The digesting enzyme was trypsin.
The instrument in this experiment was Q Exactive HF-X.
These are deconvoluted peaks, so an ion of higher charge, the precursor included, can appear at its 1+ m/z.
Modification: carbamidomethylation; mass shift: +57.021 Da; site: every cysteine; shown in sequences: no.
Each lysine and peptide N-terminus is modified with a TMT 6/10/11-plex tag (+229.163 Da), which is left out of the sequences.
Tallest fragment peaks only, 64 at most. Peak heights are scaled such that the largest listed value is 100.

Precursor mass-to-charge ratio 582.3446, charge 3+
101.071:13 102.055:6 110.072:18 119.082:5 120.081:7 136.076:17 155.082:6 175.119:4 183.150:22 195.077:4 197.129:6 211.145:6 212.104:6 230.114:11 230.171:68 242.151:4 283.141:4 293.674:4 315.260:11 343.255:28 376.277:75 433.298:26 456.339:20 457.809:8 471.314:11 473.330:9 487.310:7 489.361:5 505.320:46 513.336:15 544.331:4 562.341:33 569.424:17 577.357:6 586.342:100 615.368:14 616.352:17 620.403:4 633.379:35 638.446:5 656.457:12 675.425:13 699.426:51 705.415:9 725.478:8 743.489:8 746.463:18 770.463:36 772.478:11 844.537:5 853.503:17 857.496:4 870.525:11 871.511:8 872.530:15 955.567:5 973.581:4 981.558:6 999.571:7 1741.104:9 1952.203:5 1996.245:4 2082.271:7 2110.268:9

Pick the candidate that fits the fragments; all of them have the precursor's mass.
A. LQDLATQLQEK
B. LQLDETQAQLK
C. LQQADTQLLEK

Option A, LQDLATQLQEK. The matched b and y ions number 11 for A, 5 for B and 4 for C.

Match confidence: 99%
Peak annotations: 101.071 imm Q, 102.055 imm E, 212.104 TQ-18 internal, 230.114 TQ internal, 230.171 cleaved tag, 242.151 QL internal, 315.260 a1, 343.255 b1, 376.277 y1, 471.314 b2, 487.310 y2-18, 505.320 y2, 586.342 b3, 615.368 y3-18, 616.352 y3-17, 633.379 y3, 699.426 b4, 746.463 y4, 770.463 b5, 853.503 b6-18, 857.496 y5-17, 871.511 b6, 981.558 b7-18, 999.571 b7